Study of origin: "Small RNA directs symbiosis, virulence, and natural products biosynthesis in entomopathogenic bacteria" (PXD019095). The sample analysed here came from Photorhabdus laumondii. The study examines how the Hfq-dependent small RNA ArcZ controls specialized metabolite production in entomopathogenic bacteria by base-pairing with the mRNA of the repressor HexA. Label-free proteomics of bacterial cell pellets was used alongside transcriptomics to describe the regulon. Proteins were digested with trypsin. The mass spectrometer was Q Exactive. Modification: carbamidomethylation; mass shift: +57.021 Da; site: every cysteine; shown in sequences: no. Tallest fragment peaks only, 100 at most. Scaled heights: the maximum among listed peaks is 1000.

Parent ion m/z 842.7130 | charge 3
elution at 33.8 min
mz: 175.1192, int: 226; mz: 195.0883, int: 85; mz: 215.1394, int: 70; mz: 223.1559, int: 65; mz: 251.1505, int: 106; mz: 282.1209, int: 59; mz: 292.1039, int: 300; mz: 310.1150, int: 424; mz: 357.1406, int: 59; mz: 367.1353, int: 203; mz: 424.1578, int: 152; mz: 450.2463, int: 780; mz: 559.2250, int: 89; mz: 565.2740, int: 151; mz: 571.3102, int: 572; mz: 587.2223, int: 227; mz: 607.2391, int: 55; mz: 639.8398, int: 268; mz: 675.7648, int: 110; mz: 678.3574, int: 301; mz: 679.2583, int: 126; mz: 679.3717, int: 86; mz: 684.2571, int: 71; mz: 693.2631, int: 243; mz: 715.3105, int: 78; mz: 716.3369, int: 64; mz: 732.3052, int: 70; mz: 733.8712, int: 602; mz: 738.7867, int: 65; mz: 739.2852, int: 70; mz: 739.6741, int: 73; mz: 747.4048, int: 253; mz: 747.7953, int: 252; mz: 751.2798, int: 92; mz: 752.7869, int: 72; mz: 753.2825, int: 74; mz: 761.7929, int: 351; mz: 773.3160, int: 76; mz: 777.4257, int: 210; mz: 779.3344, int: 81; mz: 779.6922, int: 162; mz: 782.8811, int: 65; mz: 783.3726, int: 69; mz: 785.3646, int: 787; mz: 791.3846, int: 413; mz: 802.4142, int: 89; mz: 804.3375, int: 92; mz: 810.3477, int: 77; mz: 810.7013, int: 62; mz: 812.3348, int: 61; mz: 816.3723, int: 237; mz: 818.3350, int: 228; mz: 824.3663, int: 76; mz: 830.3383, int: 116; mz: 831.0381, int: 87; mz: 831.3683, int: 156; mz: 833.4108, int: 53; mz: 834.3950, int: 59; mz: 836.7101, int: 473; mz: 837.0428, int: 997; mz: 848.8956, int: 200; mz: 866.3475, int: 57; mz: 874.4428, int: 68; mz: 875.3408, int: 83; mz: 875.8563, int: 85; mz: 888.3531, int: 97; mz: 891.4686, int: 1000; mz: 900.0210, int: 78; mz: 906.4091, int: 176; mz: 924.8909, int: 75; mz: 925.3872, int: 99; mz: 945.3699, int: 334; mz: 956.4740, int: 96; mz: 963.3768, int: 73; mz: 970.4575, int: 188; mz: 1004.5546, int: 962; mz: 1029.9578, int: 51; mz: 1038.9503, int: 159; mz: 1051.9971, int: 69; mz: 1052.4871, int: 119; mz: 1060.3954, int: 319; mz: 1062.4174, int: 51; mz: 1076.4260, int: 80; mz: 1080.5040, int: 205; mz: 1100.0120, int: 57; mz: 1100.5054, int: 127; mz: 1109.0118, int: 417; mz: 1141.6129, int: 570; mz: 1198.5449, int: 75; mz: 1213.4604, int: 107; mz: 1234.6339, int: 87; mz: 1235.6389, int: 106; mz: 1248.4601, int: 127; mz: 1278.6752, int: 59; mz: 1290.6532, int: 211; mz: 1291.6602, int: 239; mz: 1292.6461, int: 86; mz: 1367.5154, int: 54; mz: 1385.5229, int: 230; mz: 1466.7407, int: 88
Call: GDHGGYKDDN(deam)GMHHLNVLDFQR [near certain]
Modified residues: deamidation on N10; Monoisotopic mass: 2525.1142 Da; Precursor error: +1.2 ppm; Bonds covered: 18 of 21; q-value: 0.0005; Source protein: 1,4-dihydroxy-2-naphthoyl-CoA synthase (menB, A0A6L9JM58); Protein's organism: Photorhabdus laumondii; Neutral mass: 2525.117 Da
Annotation: 175.12 y1, 195.09 HG internal, 223.16 HL-28 internal, 251.15 HL internal, 282.12 a3, 292.10 b3-18, 310.12 b3, 367.14 b4, 424.16 b5, 450.25 y3, 559.23 a6, 565.27 y4, 571.31 y9^2, 587.22 b6, 639.84 y10^2, 678.36 y5, 679.37 y5 isotope, 684.26 b13-18^2, 693.26 b13^2, 715.31 b7, 733.87 y12^2, 739.67 y19^3, 752.79 b14-18^2, 753.28 b14-17^2, 761.79 b14^2, 777.43 y6, 785.36 y20^3, 791.38 y13^2, 812.33 b8-18, 818.34 b15^2, 830.34 b8, 836.71 parent-18^3, 837.04 parent-17^3, 848.90 y14^2, 866.35 b16-18^2, 874.44 y7-17, 891.47 y7, 906.41 y15^2, 924.89 b17^2, 925.39 b17^2 isotope, 945.37 b9, 970.46 y16^2, 1004.55 y8, 1038.95 b19^2, 1052.00 y17^2, 1052.49 y17^2 isotope, 1060.40 b10, 1080.50 y18^2, 1100.01 y19-18^2, 1100.51 y19-17^2, 1109.01 y19^2, 1141.61 y9, 1248.46 b12, 1278.68 y10, 1367.52 b13-18, 1385.52 b13, 1466.74 y12